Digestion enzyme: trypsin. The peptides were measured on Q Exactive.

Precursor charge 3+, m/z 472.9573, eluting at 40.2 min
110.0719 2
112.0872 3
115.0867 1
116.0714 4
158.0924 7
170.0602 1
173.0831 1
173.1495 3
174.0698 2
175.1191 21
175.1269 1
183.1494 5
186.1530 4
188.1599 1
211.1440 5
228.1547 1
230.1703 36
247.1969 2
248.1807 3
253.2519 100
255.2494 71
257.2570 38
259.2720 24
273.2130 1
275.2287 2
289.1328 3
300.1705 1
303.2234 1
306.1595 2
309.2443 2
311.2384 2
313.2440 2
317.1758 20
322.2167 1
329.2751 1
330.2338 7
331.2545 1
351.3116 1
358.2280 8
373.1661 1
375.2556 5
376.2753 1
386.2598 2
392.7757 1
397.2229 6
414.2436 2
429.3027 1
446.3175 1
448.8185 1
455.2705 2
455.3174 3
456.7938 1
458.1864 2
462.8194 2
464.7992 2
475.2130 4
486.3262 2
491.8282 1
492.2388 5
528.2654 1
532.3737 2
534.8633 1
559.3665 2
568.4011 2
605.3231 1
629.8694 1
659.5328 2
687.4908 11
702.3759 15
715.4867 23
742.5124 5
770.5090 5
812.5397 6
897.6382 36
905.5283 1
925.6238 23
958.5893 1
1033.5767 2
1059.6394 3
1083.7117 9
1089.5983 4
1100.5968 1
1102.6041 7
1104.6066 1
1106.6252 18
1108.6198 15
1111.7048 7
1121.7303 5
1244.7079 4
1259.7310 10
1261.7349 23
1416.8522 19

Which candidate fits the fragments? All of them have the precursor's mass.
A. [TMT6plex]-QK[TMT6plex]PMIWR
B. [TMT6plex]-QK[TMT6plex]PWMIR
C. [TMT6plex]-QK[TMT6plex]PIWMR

Answer: C
The counts of b and y ions that match are 7 for A, 7 for B and 11 for C.

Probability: 0.99
Explained peaks: 112.0872 -> imm. R-NH3, 158.0924 -> y1-NH3, 175.1191 -> y1, 230.1703 -> cleaved tag, 289.1328 -> y2-NH3, 306.1595 -> y2, 330.2338 -> a1, 358.2280 -> b1, 397.2229 -> int. PIW, 475.2130 -> y3-NH3, 492.2388 -> y3, 528.2654 -> int. PIWM, 568.4011 -> int. K[TMT6plex]PI, 605.3231 -> y4, 687.4908 -> a2, 702.3759 -> y5, 715.4867 -> b2, 812.5397 -> b3, 925.6238 -> b4, 1059.6394 -> y6, 1083.7117 -> a5, 1111.7048 -> b5, 1416.8522 -> prec